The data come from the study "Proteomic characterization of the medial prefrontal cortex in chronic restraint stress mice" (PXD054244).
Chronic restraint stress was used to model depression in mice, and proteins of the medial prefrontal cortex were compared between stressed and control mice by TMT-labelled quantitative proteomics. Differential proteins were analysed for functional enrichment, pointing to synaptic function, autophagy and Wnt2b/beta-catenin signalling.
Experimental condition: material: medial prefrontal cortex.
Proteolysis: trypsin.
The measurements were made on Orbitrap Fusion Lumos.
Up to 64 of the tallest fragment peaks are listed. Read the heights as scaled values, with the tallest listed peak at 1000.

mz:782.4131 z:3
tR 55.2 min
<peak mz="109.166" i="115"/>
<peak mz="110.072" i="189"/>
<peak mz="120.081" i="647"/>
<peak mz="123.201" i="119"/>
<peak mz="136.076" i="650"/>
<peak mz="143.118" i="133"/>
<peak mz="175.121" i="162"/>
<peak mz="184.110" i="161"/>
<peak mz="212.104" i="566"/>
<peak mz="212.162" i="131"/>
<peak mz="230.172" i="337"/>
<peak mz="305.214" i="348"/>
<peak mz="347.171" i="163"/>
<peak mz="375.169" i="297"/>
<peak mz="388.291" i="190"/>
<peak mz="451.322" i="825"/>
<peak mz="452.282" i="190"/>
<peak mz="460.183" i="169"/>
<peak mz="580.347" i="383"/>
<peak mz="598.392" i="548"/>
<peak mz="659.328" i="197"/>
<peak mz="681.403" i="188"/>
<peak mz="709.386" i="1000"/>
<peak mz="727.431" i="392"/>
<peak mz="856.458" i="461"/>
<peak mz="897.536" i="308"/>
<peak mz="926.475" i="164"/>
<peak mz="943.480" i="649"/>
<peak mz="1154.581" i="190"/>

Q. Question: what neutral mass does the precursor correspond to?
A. 2344.217 Da. Working: subtract the proton mass 1.00728 from the m/z, then multiply by 3.

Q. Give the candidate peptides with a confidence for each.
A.
#1 [TMTpro]-FQEFSPNYMGLEFK[TMTpro]	confident, 99%

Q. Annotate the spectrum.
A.
mz,ion
451.32,y1
598.39,y2
727.43,y3
897.54,y5
452.28,b1
580.35,b2
709.39,b3
856.46,b4
943.48,b5
1154.58,b7
184.11,PN-CO internal
212.10,PN internal
375.17,PNY internal
120.08,Imm-F
136.08,Imm-Y
305.21,intact tag

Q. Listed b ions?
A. b1, b2, b3, b4, b5 and b7.

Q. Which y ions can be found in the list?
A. y1, y2, y3 and y5.

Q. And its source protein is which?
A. Ephrin-B1 (Efnb1, P52795), residues 114 to 127.

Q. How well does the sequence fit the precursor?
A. The mass error is +4.9 ppm, as the calculated m/z is 782.4092.